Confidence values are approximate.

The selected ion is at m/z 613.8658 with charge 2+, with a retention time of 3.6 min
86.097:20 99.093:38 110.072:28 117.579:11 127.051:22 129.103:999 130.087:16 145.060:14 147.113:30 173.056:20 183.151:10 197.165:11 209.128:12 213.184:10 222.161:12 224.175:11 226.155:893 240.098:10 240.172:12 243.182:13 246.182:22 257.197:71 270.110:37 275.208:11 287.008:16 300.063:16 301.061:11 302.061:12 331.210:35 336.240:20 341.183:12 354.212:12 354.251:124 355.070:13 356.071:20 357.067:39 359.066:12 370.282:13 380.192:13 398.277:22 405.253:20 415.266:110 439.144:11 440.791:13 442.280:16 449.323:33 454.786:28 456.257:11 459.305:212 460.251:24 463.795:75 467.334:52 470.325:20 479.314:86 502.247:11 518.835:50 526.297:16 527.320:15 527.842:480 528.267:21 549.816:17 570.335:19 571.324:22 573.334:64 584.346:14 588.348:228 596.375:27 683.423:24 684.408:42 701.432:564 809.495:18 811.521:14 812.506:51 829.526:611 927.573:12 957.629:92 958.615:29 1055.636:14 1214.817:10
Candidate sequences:
1. GDPKKIEGRVK	99%
Molecular formula: C53H95N17O16 | Mass error: +2.3 ppm | Bonds covered: 8 of 10 | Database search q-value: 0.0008 | Source protein: Chaperonin GroEL (groEL, A0A0K2G9S5) | Location: 336-346 | Species: Nitrospira moscoviensis | Measured neutral mass: 1225.717 Da | Termini: one end was not made by the enzyme | Stretches of unproven order: G1-D2, G8-R9
Peak labels: y1 (147.113), y2 (246.182), y4 (459.305), y5 (588.348), y6 (701.432), y7 (829.526), y7++ (415.266), y8 (957.629), y8++ (479.314), y9++ (527.842), b2 (173.056), b3 (270.110), b5 (526.297), y1-H2O (129.103), y1-NH3 (130.087), y4-NH3 (442.280), y5-H2O (570.335), y5-NH3 (571.324), y6-H2O (683.423), y6-NH3 (684.408), y7-H2O (811.521), y7-NH3 (812.506), y9-H2O++ (518.835), b4-H2O (380.192), a2 (145.060), internal-PK (226.155), internal-KK (257.197), internal-DPK (341.183), internal-PKK (354.251), internal-KKI (370.282), internal-IEGR (456.257), internal-PKKI (467.334), internal-PKKIE (596.375), imm. L/I (86.097)

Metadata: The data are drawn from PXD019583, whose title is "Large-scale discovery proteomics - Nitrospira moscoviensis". Sample source (organism): Nitrospira moscoviensis. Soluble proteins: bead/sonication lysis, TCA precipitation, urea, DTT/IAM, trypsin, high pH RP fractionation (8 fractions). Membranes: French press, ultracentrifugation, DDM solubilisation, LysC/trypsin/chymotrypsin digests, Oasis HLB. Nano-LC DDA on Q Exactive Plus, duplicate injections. Sample details: strain: M-1; genome: NZ_CP011801.1; material: cells; medium: NOB mineral salts medium with nitrite; setting: membrane bioreactor, steady state; extract: membrane protein fraction (DDM solubilised). Digestion of the proteins employed chymotrypsin.